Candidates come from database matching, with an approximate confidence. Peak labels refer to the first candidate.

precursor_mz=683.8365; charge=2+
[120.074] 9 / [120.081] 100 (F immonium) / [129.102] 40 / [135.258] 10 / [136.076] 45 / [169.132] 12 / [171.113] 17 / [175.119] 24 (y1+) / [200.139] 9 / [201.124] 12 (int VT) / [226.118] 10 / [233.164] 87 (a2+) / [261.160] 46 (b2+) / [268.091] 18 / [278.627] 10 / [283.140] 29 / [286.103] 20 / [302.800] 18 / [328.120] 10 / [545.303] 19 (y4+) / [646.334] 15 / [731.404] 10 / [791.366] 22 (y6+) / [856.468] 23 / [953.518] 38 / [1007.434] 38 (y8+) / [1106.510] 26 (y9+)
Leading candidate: IFVTDMDQIER (0.99)
Modified residues: none; Molecular formula: C59H95N15O20S; Error: -1.0 ppm; Bond coverage: 5 of 10; Residues the ladder does not order: I1-F2, T4-D5, M6-D7, Q8-E10

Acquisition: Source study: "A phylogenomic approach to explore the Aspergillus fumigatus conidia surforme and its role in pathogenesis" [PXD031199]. Trypsin shaving of the conidial surface of four Aspergillus species (A. fumigatus, A. fischeri, A. oerlinghausenensis, A. lentulus) in resting and swollen (4 h germinated) conidia. The aim is to find surface proteins unique to A. fumigatus. Three biological replicates per species. Experimental condition: material: conidial surface peptides (trypsin shaving); medium: potato dextrose agar. Proteolysis was carried out with trypsin. Acquisition instrument: Q Exactive HF.